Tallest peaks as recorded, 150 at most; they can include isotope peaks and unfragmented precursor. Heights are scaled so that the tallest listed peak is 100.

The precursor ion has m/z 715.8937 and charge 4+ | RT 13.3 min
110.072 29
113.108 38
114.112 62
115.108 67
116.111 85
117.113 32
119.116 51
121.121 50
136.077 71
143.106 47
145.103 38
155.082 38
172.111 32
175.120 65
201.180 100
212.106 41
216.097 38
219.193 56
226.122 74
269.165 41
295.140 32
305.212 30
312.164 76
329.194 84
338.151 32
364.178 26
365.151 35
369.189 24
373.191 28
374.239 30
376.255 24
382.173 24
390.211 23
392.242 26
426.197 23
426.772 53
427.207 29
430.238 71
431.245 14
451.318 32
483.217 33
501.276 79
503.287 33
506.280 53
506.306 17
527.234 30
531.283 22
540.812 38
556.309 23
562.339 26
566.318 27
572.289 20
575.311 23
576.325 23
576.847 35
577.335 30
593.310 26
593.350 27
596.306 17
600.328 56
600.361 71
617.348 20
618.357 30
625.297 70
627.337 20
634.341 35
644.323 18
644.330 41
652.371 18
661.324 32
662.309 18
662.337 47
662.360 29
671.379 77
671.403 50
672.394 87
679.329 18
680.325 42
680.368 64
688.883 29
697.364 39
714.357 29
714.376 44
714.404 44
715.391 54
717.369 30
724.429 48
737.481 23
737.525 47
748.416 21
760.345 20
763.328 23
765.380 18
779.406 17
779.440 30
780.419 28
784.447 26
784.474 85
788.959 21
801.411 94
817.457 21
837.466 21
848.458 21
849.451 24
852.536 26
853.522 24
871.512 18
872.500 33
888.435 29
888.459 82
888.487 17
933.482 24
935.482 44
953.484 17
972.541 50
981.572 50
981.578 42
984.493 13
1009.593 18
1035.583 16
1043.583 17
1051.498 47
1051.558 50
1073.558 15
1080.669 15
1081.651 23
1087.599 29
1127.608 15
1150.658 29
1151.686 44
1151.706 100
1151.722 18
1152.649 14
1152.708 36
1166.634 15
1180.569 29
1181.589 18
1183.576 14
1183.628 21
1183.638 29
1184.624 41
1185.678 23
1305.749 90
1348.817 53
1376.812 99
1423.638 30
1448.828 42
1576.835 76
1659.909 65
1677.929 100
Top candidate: [+304.2054]-K[+304.2054]N[+0.9840]EVAPGAAETPNTSLAVATPGR
Assignment confidence: near certain
Modifications: an iTRAQ 8-plex tag on the N-terminus, an iTRAQ 8-plex tag on K1 and deamidation on N2
Chemical formula: C109[13C]14H206N34[15N]2O41
Monoisotopic mass: 2859.5552 Da
Mass error: -3.3 ppm
Backbone bonds with an ion: 17 of 22
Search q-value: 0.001
Protein match: H15 domain-containing protein (Ahy_A05g022879, A0A445D1U9)
Position in protein: 210-232
Protein's organism: Arachis hypogaea
Measured neutral mass: 2859.546 Da
Stretches of unproven order: P6-G7, E10-T11, P12-N13, A17-V18, P21-G22
What each peak is:
175.120 → y1 +R
329.194 → y3 +PG
430.238 → y4 +T
501.276 → y5 +A
671.379 → y7 +AV
784.474 → y8 +L
871.512 → y9 +S
972.541 → y10 +T
1183.638 → y12 +PN
737.525 → b1 +[+304.2054]-K[+304.2054]
852.536 → b2 +N[+0.9840]
426.772 → b2²⁺
981.578 → b3 +E
1080.669 → b4 +V
1151.686 → b5 +A
1305.749 → b7 +PG
1376.812 → b8 +A
724.429 → b9²⁺ +A
1677.929 → b11 +ET
312.164 → y3-NH3
1166.634 → y12-NH3
634.341 → y13-NH3²⁺
780.419 → b10-NH3²⁺
1659.909 → b11-H2O
426.197 → internal PGAAE
305.212 → cleaved tag
113.108 → reporter ion
114.112 → reporter ion
115.108 → reporter ion
116.111 → reporter ion
117.113 → reporter ion
119.116 → reporter ion
121.121 → reporter ion
431.245 → y4 isotope

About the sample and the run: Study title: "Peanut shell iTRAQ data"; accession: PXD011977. The sample comes from Arachis hypogaea. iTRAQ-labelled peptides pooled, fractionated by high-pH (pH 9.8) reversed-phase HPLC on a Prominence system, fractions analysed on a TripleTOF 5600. Sample details: run type: fraction series; material: shell; extract: high-pH reversed-phase peptide fraction; itraq channels: mixed treatment conditions. enzyme=trypsin. Acquisition instrument: TripleTOF 5600.